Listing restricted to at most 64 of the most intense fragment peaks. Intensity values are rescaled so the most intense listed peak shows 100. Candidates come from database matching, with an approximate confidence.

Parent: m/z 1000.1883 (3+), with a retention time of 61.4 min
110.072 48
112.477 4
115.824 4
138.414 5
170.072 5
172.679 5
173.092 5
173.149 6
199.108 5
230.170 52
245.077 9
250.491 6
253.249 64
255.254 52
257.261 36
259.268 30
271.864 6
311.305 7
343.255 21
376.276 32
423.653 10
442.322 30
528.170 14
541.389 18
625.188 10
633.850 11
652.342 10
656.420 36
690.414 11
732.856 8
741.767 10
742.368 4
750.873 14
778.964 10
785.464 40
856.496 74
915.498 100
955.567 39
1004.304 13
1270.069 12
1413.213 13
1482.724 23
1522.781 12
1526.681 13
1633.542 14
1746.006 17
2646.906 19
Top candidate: (tmt)-LVVDEAVNDDNSVVALHPETM(ox)EK(tmt) (strong, 90%)
PTMs: a TMT 6/10/11-plex tag on the N-terminus, oxidation on M21 and a TMT 6/10/11-plex tag on K23; Formula: C123[13C]8H214N30[15N]2O45S; Precursor mass error: +2.0 ppm; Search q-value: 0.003; Precursor neutral mass: 2997.543 Da; Order not shown by the fragments: N8-E22
Assignments: 110.07 imm H, 230.17 intact tag, 343.26 b1, 376.28 y1, 442.32 b2, 541.39 b3, 656.42 b4, 785.46 b5, 856.50 b6, 915.50 y6-CH4SO, 955.57 b7, 1482.72 b12-H2O

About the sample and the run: Derived from Lathyrus oleraceus subsp. oleraceus. Yellow pea seeds were treated with radio frequency processing and the protein isolate was analysed by TMT-labelled global proteomics. Runs are fractions of two TMT plexes; the mixed conditions are labelled within each run. Experimental condition: material: seed protein isolate. Proteins were cut into peptides with trypsin. The instrument used was Q Exactive.